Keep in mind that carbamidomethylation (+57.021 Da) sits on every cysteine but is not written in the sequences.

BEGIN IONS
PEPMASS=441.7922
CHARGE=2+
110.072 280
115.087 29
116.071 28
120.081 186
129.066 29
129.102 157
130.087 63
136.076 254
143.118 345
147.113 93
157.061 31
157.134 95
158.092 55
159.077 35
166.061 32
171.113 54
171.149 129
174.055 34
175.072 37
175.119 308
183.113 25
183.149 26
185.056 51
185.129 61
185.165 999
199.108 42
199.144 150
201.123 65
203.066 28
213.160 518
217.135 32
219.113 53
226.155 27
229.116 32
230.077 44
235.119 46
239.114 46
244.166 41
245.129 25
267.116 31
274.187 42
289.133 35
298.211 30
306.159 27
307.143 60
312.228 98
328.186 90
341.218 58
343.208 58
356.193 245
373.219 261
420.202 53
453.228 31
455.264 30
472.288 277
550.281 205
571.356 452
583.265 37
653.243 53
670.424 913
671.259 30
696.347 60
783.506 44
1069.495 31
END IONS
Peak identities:
m/z 175.119: y1 +R
m/z 373.219: y3 +PT
m/z 472.288: y4 +V
m/z 571.356: y5 +V
m/z 670.424: y6 +V
m/z 783.506: y7 +I
m/z 213.160: b2 +VI
m/z 312.228: b3 +V
m/z 158.092: y1-NH3
m/z 356.193: y3-NH3
m/z 455.264: y4-NH3
m/z 185.165: a2
m/z 171.113: int PT-CO
m/z 171.149: int VV-CO
m/z 199.108: int PT
m/z 199.144: int VV
m/z 298.211: int VVV
Top candidate: VIVVVPTR
Assignment confidence: secure, 99%
PTMs: none | Formula: C41H75N11O10 | Precursor error: +0.0 ppm | Bond coverage: 6 of 7 | Order not fixed by the main ion series: P6-T7

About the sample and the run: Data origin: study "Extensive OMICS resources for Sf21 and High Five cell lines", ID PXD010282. Organisms in this study: Spodoptera frugiperda and Trichoplusia ni. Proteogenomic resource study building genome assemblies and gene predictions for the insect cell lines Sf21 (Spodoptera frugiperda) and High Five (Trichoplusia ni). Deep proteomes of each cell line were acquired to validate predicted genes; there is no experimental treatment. Conditions of this sample: strain: Sf21; material: cells; extract: tryptic peptides, high pH reversed-phase prefractionated; method: MaxQuant Andromeda peak list, HCD FTMS. Peptides were produced with trypsin as the protease. Multiply charged fragments may be listed at their singly charged m/z, since the data were charge-deconvoluted.